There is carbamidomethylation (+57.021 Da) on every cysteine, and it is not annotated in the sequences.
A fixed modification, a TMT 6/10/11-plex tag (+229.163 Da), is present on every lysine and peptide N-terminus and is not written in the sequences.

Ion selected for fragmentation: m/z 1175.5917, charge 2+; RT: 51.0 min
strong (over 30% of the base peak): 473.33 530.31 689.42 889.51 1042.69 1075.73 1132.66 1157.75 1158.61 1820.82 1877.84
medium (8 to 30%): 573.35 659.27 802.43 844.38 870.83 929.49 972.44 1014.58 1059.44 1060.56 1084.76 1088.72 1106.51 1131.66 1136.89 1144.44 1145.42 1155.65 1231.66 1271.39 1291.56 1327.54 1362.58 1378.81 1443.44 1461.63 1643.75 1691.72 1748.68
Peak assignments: {"473.33": "y2+ +PK", "689.42": "y4+ +SE", "802.43": "y5+ +L", "889.51": "y6+ +S", "1075.73": "y8+ +SV", "1291.56": "y10+ +DT", "1378.81": "y11+ +S", "1691.72": "y14+ +ANQ", "1820.82": "y15+ +E", "530.31": "b3+ +AND", "659.27": "b4+ +E", "844.38": "b6+ +AN", "972.44": "b7+ +Q", "1059.44": "b8+ +S", "1362.58": "b11+ +DTS", "1461.63": "b12+ +V", "1748.68": "b15+ +SLS", "1877.84": "b16+ +E", "1643.75": "b14-H2O+", "1060.56": "b8+ iso1"}
Call: ANDEANQSDTSVSLSEPK
Chance of being right: 99%
Alternative assignments: nothing close
Mods: only the fixed ones
Calculated mass: 2349.1702 Da
Precursor error: -0.6 ppm
Bond coverage: 12 of 17
From protein: Centrosomal protein 43 (CEP43, O95684)
Location: 195-212
Measured neutral mass: 2349.169 Da

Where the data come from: Species of origin: Homo sapiens. Conditions of this sample: fraction: 5. Digestion enzyme: trypsin. The fragmentation method was CID, and the measurements were made on Orbitrap Fusion Lumos. Fragment tolerance: 0.5 m/z.